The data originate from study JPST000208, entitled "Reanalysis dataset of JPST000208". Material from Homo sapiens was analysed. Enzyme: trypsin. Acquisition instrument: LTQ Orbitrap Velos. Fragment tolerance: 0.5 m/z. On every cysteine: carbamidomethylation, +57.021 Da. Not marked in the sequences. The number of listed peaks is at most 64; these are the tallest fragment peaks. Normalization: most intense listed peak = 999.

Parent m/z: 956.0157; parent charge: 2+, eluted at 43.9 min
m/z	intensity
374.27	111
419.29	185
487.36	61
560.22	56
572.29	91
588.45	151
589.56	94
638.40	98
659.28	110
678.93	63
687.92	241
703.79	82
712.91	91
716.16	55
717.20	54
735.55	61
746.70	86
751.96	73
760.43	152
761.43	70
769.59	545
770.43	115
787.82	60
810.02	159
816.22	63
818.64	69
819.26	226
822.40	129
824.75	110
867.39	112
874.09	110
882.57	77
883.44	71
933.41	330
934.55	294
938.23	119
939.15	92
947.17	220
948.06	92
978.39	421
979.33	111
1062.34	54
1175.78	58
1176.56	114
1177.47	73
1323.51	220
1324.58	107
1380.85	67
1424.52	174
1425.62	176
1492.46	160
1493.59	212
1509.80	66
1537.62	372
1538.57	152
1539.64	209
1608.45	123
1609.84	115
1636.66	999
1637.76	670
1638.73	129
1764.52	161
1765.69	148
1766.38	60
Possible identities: {"YVRPGGGYQPTFTLVQK": 0.99}
Calculated mass: 1910.0050 Da
Precursor error: +6.2 ppm
Backbone bonds with an ion: 9 of 16
Organism: Homo sapiens
Measured neutral mass: 1910.017 Da
Order taken from the database: Y1-V2, P4-Q9, P10-T11
Fragment annotation: [(374.27, "y3"), (487.36, "y4"), (588.45, "y5"), (735.55, "y6"), (933.41, "y8"), (1492.46, "y14"), (746.70, "y14^2+"), (824.75, "y15^2+"), (419.29, "b3"), (978.39, "b9"), (1176.56, "b11"), (1323.51, "b12"), (1424.52, "b13"), (712.91, "b13^2+"), (1537.62, "b14"), (769.59, "b14^2+"), (1636.66, "b15"), (1764.52, "b16"), (659.28, "a7"), (1509.80, "a14"), (819.26, "y7-NH3 or b15^2+"), (947.17, "precursor-H2O^2+"), (979.33, "b9 M+1"), (1177.47, "b11 M+1"), (1324.58, "b12 M+1"), (1425.62, "b13 M+1"), (1538.57, "b14 M+1"), (1637.76, "b15 M+1"), (1765.69, "b16 M+1")]